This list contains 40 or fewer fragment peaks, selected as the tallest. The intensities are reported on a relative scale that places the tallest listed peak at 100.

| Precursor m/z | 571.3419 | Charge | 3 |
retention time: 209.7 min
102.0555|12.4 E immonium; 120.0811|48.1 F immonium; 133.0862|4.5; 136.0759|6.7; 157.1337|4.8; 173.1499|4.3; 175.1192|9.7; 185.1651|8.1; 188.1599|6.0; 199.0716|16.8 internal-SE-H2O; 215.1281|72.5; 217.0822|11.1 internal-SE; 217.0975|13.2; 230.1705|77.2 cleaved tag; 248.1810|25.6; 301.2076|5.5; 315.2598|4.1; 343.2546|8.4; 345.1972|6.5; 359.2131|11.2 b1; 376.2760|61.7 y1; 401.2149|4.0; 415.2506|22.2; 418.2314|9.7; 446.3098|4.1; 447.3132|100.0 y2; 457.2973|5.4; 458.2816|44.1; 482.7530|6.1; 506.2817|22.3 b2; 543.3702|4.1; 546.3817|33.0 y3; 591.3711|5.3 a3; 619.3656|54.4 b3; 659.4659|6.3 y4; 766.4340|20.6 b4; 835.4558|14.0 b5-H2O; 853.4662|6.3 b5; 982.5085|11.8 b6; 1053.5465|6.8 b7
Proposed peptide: [TMT6plex]-EFLFSEALVAK[TMT6plex]
ID confidence: very strong
PTMs: a TMT 6/10/11-plex tag on the N-terminus and a TMT 6/10/11-plex tag on K11
Elemental formula: C76[13C]8H132N14[15N]2O21
Cleavages seen: 10 of 10
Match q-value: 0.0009
Species: Emiliania huxleyi
Residues the ladder does not order: none

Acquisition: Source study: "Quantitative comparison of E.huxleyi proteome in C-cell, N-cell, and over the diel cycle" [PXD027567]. The sample was prepared from Emiliania huxleyi. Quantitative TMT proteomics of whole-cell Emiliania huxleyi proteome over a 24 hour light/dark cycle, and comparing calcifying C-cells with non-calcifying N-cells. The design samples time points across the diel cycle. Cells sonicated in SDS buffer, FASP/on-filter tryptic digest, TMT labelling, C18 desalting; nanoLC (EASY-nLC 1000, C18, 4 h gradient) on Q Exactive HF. Proteolytic enzyme: trypsin. Instrument: Q Exactive HF, HCD.